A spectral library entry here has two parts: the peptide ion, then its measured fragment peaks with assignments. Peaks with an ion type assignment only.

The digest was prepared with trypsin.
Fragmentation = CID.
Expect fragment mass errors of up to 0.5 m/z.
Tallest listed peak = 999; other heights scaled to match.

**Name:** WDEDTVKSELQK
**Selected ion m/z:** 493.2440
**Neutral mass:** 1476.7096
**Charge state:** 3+
366.82 = 111 y6(2+)
388.23 = 69 y3
416.33 = 165 y7(2+)
466.87 = 357 y8(2+)
481.69 = 580 b8(2+)
517.34 = 74 y4
524.42 = 178 y9(2+)
579.92 = 377 y10-H2O(2+)
588.82 = 502 y10(2+)
604.33 = 215 y5
637.54 = 161 y11-H2O(2+)
646.50 = 999 y11(2+)
666.52 = 161 b11(2+)
END
How sure: firm

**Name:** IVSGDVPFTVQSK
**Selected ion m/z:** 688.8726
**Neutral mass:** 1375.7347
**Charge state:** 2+
362.26 = 47 y3
454.27 = 68 b5-H2O
461.32 = 57 y4
472.29 = 90 b5
543.40 = 70 a6
553.25 = 97 b6-H2O
571.36 = 292 b6
572.42 = 51 b6 iso1
582.82 = 135 y11(2+)
632.57 = 67 y12(2+)
679.75 = 210 prec-H2O(2+)
806.53 = 999 y7
807.57 = 146 y7 iso1
905.55 = 115 y8
1015.61 = 41 b10
1077.66 = 64 y10
1164.68 = 510 y11
1165.62 = 126 y11 iso1
END
How sure: firm

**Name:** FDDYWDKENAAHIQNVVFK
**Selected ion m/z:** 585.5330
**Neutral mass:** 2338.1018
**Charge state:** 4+
263.18 = 28 b2
378.15 = 22 b3
528.50 = 22 y9(2+)
550.25 = 21 b8(2+)
600.60 = 143 y15(3+)
621.15 = 29 y11(2+)
655.02 = 174 y16(3+)
685.65 = 35 y12(2+)
693.36 = 999 y17(3+)
731.72 = 703 y18(3+) or b18(3+)
734.63 = 24 y6
END
How sure: firm